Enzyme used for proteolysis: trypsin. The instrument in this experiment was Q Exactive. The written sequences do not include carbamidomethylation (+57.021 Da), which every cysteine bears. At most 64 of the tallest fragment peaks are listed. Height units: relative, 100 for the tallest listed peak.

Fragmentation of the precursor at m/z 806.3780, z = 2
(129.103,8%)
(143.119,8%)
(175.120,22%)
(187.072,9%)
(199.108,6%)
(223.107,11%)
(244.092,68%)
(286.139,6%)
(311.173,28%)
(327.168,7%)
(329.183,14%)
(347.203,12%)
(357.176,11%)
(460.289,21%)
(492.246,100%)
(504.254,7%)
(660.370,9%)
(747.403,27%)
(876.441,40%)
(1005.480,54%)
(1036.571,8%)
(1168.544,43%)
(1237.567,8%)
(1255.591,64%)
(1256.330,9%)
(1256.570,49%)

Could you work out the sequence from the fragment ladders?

Taking the precursor at m/z 806.3780 with its charge of 2+, we get a neutral mass of 1610.741 Da.

The y ladder begins at 19.018 (water plus a proton) and is read from the C-terminus:
y1 175.120: +156.102 = R
y3 347.203: +172.083 = a gap that may be A + T (this step gives no order)
y4 460.289: +113.086 = L/I
y6 660.370: +200.081 = a gap that may be A + E (this step gives no order)
y7 747.403: +87.033 = S
y8 876.441: +129.038 = E
y9 1005.480: +129.039 = E
y10 1168.544: +163.064 = Y
y11 1255.591: +87.047 = S
What is left from the last y ion to MH+: 356.16 = an unread stretch

b series | from N-terminus | start H+ (1.007):
b(n) 187.072: +186.065 = a gap that may be W, or A + D, or E + G (this step gives no order)
b(n) 244.092: +57.020 = G
b(n) 357.176: +113.084 = L/I

Partial sequence: {186.065}GLSYEES{200.081}L{172.083}R. L = Leu or Ile.

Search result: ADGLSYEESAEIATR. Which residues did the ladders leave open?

Gap 186.065 -> AD (186.064)
Gap 200.081 -> AE (200.080)
Gap 172.083 -> AT (172.085)
The whole peptide comes to 1610.742 Da, against 1610.741 measured.

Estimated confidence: confident, 99%
Peak assignments: b3 at 244.09, y11 at 1255.59, y9 at 1005.48, y10 at 1168.54, y8 at 876.44, y7 at 747.40, y1 at 175.12, y4 at 460.29, a4 at 329.18, y3 at 347.20, b4 at 357.18, b2 at 187.07, y6 at 660.37, y11-18 at 1237.57, int. DGL at 286.14